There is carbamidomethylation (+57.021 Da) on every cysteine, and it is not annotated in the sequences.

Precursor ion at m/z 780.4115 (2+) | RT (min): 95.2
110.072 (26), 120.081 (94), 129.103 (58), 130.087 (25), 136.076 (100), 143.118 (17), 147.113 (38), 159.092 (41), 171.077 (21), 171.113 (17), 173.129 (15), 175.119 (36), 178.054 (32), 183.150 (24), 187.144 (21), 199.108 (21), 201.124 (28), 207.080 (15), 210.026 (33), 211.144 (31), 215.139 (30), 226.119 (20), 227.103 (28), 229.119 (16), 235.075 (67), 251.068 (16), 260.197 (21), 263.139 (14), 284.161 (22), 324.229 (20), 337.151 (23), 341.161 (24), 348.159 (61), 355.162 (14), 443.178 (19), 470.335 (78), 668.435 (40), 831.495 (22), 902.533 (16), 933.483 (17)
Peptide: M[+15.9949]SLFYAYPTPLLK
How sure: high
Alternative assignments: n/a
Modifications: oxidation on M1 | Mass error: -1.3 ppm | Explained intensity: 66% | Bonds covered: 8 of 12 | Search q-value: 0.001
Ions assigned: 120.081 (F immonium); 129.103 (y_1-H2O); 130.087 (y_1-NH3); 136.076 (Y immonium); 147.113 (y_1); 171.077 (b_2-CH4SO); 171.113 (int PT-CO); 173.129 (int SL-CO); 183.150 (int PL-CO); 199.108 (int PT); 201.124 (int SL); 207.080 (a_2); 211.144 (int PL); 235.075 (b_2); 260.197 (y_2); 284.161 (b_3-CH4SO); 324.229 (int PLL); 348.159 (b_3); 470.335 (y_4); 668.435 (y_6); 831.495 (y_7); 902.533 (y_8)

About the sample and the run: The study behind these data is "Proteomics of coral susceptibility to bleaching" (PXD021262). Sample conditions: organism: Montipora capitata; material: coral tissue and skeletal matrix. Protease for the digest: trypsin. How were the spectra acquired? On Q Exactive, using HCD.